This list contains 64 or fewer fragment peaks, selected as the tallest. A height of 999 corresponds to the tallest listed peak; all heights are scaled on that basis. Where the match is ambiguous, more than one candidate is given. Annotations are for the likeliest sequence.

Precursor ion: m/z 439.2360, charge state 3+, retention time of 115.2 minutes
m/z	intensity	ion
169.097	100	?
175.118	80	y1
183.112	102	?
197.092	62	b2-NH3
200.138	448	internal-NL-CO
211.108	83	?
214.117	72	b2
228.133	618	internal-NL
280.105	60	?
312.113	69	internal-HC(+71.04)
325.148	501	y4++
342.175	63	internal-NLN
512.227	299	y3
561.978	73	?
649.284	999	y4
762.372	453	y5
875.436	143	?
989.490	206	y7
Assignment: VNLNLIHC(+71.04)YR
Certainty: 0.75

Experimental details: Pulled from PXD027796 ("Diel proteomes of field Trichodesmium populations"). Field populations of the nitrogen-fixing cyanobacterium Trichodesmium were sampled over a diel cycle in the subtropical Atlantic to follow day-night oscillations of the proteome. Colonies were collected in biological triplicate at several time points, and the study asks how photosynthesis and nitrogen fixation can occur together during the day. Recorded for this sample: organism: Trichodesmium; material: colonies of mixed morphology; setting: open ocean surface, subtropical Atlantic; extract: SDS protein extract, tryptic digest. Proteins were subjected to digestion with trypsin. Measured on Q Exactive HF.